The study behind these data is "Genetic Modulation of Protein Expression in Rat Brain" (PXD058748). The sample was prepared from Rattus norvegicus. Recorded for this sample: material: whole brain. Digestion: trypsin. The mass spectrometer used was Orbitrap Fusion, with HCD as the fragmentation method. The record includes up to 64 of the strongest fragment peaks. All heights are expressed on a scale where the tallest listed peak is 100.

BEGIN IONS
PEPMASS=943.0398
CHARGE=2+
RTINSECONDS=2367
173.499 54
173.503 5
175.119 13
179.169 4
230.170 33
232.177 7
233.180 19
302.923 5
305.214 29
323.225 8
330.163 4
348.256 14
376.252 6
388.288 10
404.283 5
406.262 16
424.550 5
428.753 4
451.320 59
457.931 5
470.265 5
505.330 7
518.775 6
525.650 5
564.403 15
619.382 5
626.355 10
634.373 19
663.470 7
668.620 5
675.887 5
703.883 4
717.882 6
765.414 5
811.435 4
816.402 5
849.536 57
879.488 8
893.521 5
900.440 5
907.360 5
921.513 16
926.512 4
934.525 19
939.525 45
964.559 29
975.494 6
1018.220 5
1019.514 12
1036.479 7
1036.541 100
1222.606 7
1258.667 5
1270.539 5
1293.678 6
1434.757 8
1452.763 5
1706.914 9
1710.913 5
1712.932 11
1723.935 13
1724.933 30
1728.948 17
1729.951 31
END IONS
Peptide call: (tmtpro)-TVEMRDGEVIK(tmtpro)
Est. probability: 99%
Could also be: nothing close
Mods: a TMTpro tag on the N-terminus and a TMTpro tag on K11
Explained intensity: 48%
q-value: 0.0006
Protein match: Glial fibrillary acidic protein (Gfap, P47819)
Location: 410-420
Measured neutral mass: 1884.065 Da
Order not fixed by the main ion series: G7-E8
Fragment assignments: {"451.320": "y1 +K(tmtpro)", "564.403": "y2 +I", "663.470": "y3 +V", "849.536": "y5 +GE", "964.559": "y6 +D", "626.355": "y8++ +MR", "406.262": "b1 +(tmtpro)-T", "505.330": "b2 +V", "634.373": "b3 +E", "765.414": "b4 +M", "921.513": "b5 +R", "1036.541": "b6 +D", "518.775": "b6++", "1222.606": "b8 +GE", "1434.757": "b10 +VI", "717.882": "b10++", "1019.514": "b6-NH3", "893.521": "a5", "934.525": "p-NH3++", "305.214": "cleaved tag"}